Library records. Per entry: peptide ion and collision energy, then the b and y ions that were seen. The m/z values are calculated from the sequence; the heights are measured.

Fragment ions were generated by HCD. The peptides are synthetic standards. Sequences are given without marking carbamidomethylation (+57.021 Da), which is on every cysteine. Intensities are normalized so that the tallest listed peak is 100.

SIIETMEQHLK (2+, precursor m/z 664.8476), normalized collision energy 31
147.113 10 y1+
201.123 91 b2+
260.197 11 y2+
314.207 25 b3+
393.202 1 y6++
397.256 21 y3+
443.250 7 b4+
443.726 12 y7++
508.247 9 y8++
525.314 14 y4+
544.298 3 b5+
564.790 39 y9++
621.332 2 y10++
654.357 23 y5+
675.338 1 b6+
785.397 39 y6+
886.445 99 y7+
1015.488 100 y8+
1069.498 4 b9+
1128.572 74 y9+
1182.582 3 b10+

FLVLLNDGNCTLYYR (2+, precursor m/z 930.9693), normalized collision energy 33
175.119 11 y1+
261.160 100 b2+
338.182 16 y2+
360.228 58 b3+
473.312 15 b4+
501.246 19 y3+
586.396 2 b5+
614.330 8 y4+
638.275 1 y10++
694.817 1 y11++
715.377 8 y5+
875.408 11 y6+
989.451 6 y7+
1046.472 49 y8+
1161.499 29 y9+
1275.542 71 y10+
1388.626 41 y11+
1501.710 22 y12+
1600.779 5 y13+

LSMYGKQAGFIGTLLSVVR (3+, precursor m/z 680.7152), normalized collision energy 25
175.119 7 y1+
201.123 14 b2+
274.187 7 y2+
332.164 6 b3+
373.256 12 y3+
460.288 48 y4+
468.734 3 b9++
479.308 5 y9++
495.227 6 b4+
542.268 26 b10++
573.372 75 y5+
598.810 13 b11++
627.321 8 b12++
677.845 16 b13++
686.456 27 y6+
734.387 4 b14++
773.459 14 y15++
787.504 22 y7+
790.929 3 b15++
808.402 5 b7+
834.445 5 b16++
844.525 100 y8+
854.991 20 y16++
879.439 7 b8+
920.511 17 y17++
936.461 13 b9+
957.609 14 y9+
964.027 11 y18++
1083.529 43 b10+
1196.613 8 b11+

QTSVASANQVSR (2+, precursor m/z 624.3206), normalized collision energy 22
175.119 7 y1+
230.114 42 b2+
262.151 25 y2+
317.146 7 b3+
361.219 12 y3+
416.214 17 b4+
416.717 6 y8++
466.251 6 y9++
487.251 14 b5+
489.278 7 y4+
509.767 5 y10++
560.291 3 y11++
574.283 3 b6+
603.321 36 y5+
645.320 2 b7+
674.358 36 y6+
759.363 1 b8+
761.390 93 y7+
832.427 100 y8+
887.422 1 b9+
931.496 14 y9+
986.490 2 b10+
1018.528 39 y10+
1073.522 1 b11+
1119.575 4 y11+

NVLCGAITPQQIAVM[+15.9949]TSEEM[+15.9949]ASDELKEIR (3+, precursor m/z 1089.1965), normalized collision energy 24
175.119 8 y1+
214.119 82 b2+
327.203 55 b3+
487.233 21 b4+
615.292 48 b6+
728.376 34 b7+
787.467 16 y6+
829.424 23 b8+
1219.083 100 y21++
1269.607 95 y22++
1295.678 10 b12+
1326.149 62 y23++
1361.667 8 y24++
1390.178 49 y25++
1470.193 36 y26++
1526.735 8 y27++

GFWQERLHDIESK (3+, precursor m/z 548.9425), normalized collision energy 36
147.113 30 y1+
205.097 12 b2+
234.145 100 y2+
363.187 19 y3+
364.682 2 y6++
391.176 3 b3+
476.271 27 y4+
499.275 5 y8++
563.796 16 y9++
585.278 20 b9++
591.298 21 y5+
627.826 37 y10++
706.341 2 b11++
720.865 46 y11++
728.357 9 y6+
804.379 8 b6+
917.463 6 b7+
997.543 2 y8+
1126.585 5 y9+

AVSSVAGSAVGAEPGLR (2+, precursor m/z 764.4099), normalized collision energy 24
171.113 8 b2+
175.119 3 y1+
258.145 6 b3+
288.203 1 y2+
345.177 14 b4+
345.224 1 y3+
442.277 46 y4+
444.245 16 b5+
515.282 14 b6+
542.791 3 y12++
571.320 18 y5+
572.304 5 b7+
592.325 2 y13++
635.841 2 y14++
642.357 15 y6+
659.336 7 b8+
679.357 7 y15++
699.378 81 y7+
728.891 1 y16++
730.373 10 b9+
798.447 49 y8+
829.441 12 b10+
869.484 27 y9+
886.463 3 b11+
956.516 22 y10+
957.500 7 b12+
1013.537 84 y11+
1084.575 100 y12+
1086.543 8 b13+
1183.643 9 y13+
1270.675 4 y14+
1353.701 1 b16+
1357.707 8 y15+

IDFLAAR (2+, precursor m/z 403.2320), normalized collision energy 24
175.119 9 y1+
229.118 41 b2+
289.176 14 y5++
317.193 47 y3+
376.187 12 b3+
430.277 39 y4+
577.346 100 y5+
692.373 72 y6+

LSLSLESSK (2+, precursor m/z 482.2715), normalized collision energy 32
147.113 13 y1+
201.123 63 b2+
234.145 9 y2+
314.207 2 b3+
321.177 30 y3+
382.213 8 y7++
401.239 4 b4+
425.729 2 y8++
450.219 20 y4+
563.304 30 y5+
650.336 100 y6+
763.420 94 y7+
850.452 92 y8+

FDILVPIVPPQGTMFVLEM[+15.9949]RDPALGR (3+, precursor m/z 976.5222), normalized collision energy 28
175.119 1 y1+
263.103 3 b2+
376.187 27 b3+
489.271 22 b4+
513.314 15 y5+
588.339 16 b5+
685.392 1 b6+
798.476 1 b7+
897.544 1 b8+
931.478 1 y8+
967.485 1 y17++
1016.011 17 y18++
1065.545 4 y19++
1122.087 1 y20++
1170.614 100 y21++
1220.148 4 y22++
1276.690 1 y23++

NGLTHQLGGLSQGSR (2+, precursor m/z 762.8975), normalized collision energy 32
172.072 27 b2+
175.119 36 y1+
285.156 26 b3+
319.172 12 y3+
386.203 12 b4+
447.231 14 y4+
523.262 23 b5+
570.299 53 y11++
620.823 32 y12++
651.321 36 b6+
704.369 26 y7+
761.390 100 y8+
764.405 24 b7+
874.474 81 y9+
1002.533 92 y10+
1139.592 59 y11+
1240.639 35 y12+